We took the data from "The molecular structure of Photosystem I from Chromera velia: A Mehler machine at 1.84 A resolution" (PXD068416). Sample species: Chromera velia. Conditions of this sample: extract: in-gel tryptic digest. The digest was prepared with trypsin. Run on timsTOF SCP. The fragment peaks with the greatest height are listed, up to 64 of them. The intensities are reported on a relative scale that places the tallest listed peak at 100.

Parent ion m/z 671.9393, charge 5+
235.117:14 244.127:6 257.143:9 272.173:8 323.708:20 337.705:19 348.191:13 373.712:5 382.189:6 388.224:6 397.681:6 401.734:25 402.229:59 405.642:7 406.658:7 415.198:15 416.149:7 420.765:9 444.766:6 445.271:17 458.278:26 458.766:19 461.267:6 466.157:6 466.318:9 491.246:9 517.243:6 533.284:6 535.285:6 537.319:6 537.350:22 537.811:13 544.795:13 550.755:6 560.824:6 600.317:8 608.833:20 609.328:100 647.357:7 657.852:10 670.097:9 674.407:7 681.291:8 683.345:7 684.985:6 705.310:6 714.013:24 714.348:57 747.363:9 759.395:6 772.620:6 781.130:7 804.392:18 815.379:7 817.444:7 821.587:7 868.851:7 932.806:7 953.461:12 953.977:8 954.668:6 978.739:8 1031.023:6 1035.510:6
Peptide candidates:
1. IRPVAHQIWDPHFGDALSRIYSDFWSNK [90%]
Molecular formula: C156H223N43O41
Monoisotopic mass: 3354.6687 Da
Precursor error: -2.5 ppm
Intensity explained: 34%
Bonds covered: 9 of 27
Source protein: photosystem I (psaB, D9IXI4)
Observed mass: 3354.660 Da
Residues whose order the peaks leave open: I1-V4, W9-D10, P11-H12, G14-W25, S26-K28
Fragment matches: 244.127 y2-NH3+, 337.705 b6++, 348.191 y3+, 382.189 internal PHF, 401.734 b7++, 415.198 internal IWD, 458.278 b8++, 466.318 b4+, 517.243 y4-NH3+, 533.284 b13+++, 537.350 b5+, 600.317 b10-NH3++, 608.833 b10++, 674.407 b6+, 714.013 y18+++, 714.348 y18+++ 13C, 953.461 y16++